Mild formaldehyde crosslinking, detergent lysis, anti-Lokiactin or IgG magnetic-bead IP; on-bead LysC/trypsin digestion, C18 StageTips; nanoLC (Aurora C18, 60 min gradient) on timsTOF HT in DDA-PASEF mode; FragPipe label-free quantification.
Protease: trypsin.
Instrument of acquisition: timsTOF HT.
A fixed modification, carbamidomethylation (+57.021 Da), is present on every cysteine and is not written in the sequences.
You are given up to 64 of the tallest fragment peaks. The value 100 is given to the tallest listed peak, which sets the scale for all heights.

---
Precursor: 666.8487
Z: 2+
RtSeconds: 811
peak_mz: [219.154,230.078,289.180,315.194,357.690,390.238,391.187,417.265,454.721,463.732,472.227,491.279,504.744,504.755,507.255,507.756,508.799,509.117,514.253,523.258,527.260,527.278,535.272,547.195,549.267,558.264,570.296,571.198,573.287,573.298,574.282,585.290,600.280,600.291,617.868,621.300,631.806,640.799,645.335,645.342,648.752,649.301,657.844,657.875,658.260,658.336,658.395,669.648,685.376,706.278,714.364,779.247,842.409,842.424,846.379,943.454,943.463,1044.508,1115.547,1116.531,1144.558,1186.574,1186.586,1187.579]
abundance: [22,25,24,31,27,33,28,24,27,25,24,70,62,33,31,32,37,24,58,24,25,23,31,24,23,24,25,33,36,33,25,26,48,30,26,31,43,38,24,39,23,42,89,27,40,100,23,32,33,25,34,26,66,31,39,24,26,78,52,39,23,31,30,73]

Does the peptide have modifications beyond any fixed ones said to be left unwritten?
No modifications to list.

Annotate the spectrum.
y4 390.238
y5 +T 491.279
b4 472.227
b5 +Q 600.280
b7 +IE 842.409
b8 +T 943.463
b9 +T 1044.508
b10 +A 1115.547
b11 +A 1186.586
b9-17^2 514.253
b10-18^2 549.267
b11-17^2 585.290
precursor-18^2 657.844
precursor-17^2 658.336

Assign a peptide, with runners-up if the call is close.
RSNNQIETTAAK, secure, 99%

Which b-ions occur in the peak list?
b4, b5, b7, b8, b9, b10 and b11.

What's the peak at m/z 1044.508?
The peak at m/z 1044.508 is b9: the first 9 residues (RSNNQIETT), charge 1+.

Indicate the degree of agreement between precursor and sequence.
m/z (calc) = 666.8469; error = +2.6 ppm.